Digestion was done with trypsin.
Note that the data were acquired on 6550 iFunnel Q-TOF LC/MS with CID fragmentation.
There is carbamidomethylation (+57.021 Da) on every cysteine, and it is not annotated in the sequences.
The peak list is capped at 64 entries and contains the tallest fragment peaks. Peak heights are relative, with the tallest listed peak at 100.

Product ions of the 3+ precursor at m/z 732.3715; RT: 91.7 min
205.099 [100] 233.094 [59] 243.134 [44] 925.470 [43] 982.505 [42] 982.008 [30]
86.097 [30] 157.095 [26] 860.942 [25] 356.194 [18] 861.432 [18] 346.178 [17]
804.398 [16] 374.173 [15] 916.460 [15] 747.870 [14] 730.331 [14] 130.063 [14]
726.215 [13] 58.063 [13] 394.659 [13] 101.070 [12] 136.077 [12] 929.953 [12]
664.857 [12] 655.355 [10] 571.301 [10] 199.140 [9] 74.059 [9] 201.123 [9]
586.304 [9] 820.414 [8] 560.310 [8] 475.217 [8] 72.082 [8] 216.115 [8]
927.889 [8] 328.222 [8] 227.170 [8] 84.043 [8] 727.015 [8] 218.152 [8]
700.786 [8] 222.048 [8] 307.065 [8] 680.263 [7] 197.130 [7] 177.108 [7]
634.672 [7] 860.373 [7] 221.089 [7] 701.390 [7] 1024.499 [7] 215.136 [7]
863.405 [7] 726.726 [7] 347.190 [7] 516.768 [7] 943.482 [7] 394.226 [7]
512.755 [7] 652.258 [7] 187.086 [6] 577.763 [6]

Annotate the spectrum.
y1(2+) at 74.06; Imm-E-18 at 84.04; Imm-L/I at 86.10; Imm-Q at 101.07; a2 at 205.10; LE-28 internal at 215.14; b2 at 233.09; LE internal at 243.13; b3 at 346.18; LNQ internal at 356.19; MLE internal at 374.17; b4 at 475.22; y9(2+) at 512.76; b6 at 701.39; y13(2+) at 747.87; y14(2+) at 804.40; y7 at 820.41; y15(2+) at 860.94; y16-18(2+) at 916.46; y16(2+) at 925.47; b8 at 943.48; y17(2+) at 982.01; y17(2+) M+1 at 982.51; y9 at 1024.50

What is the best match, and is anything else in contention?
TMLELLNQLDGFSSDDRIK
Match probability: 99%